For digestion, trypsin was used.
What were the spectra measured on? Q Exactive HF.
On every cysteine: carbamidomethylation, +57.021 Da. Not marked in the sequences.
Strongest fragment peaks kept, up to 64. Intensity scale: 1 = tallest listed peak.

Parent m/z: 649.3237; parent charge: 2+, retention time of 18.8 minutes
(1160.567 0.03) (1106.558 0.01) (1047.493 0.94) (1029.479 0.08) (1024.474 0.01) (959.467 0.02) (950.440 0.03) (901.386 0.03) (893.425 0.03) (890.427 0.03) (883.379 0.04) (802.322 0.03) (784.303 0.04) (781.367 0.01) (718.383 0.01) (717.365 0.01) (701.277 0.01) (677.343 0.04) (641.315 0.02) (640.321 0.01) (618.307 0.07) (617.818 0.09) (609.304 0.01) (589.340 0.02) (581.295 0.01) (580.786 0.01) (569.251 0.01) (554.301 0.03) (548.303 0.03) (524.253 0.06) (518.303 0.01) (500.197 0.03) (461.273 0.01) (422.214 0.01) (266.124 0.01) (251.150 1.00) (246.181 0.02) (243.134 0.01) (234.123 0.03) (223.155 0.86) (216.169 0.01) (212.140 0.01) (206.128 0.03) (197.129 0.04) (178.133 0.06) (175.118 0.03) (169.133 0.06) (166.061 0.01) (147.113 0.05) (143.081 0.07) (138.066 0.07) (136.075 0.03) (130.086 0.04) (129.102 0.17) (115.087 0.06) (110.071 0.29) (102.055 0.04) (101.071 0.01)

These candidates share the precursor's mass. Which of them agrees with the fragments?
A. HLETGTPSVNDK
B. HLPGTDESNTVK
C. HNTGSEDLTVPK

HLPGTDESNTVK, candidate B. Matched b and y ions: 6 for A, 12 for B and 3 for C.

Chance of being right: 99%
Explained peaks: 102.055 = imm E, 110.071 = imm H, 129.102 = y1-18, 130.086 = y1-17, 147.113 = y1, 223.155 = a2, 246.181 = y2, 251.150 = b2, 461.273 = y4, 500.197 = int. PGTDE, 524.253 = y10^2, 548.303 = y5, 580.786 = y11^2, 640.321 = p-18^2, 677.343 = y6, 893.425 = y8, 950.440 = y9, 1029.479 = y10-18, 1047.493 = y10, 1160.567 = y11